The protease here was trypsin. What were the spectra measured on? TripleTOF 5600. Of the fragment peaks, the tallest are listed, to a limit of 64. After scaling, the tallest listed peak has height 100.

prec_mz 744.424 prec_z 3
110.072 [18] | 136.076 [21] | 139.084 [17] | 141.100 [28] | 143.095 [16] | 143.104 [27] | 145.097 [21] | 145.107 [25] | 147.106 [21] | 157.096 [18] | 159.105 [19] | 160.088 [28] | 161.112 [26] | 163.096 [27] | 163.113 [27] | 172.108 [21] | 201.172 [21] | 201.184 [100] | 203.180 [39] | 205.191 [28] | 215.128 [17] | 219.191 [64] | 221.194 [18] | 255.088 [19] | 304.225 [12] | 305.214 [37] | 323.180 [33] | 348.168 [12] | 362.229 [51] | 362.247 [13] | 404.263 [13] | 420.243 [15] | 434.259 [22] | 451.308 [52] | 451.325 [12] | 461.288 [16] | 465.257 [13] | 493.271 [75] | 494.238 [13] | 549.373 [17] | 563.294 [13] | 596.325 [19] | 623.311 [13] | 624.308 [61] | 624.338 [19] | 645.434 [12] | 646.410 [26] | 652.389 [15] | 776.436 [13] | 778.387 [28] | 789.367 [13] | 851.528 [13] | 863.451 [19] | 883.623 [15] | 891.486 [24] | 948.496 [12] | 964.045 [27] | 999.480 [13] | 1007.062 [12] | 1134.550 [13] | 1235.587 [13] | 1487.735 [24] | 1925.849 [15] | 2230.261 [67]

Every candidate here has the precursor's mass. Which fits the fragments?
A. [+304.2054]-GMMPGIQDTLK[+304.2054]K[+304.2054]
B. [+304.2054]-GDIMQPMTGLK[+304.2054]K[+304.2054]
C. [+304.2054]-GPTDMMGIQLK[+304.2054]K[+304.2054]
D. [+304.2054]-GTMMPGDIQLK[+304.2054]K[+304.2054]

A
b and y ions matched in the spectrum: 10 for A, 4 for B, 4 for C and 4 for D.

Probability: 0.99
Assigned peaks:
b2+	493.271
b3+	624.308
b1+	362.229
b5+	778.387
b6+	891.486
a3+	596.325
y4++	549.373
y2+	883.623
b8+	1134.550
b9+	1235.587
y1+	451.325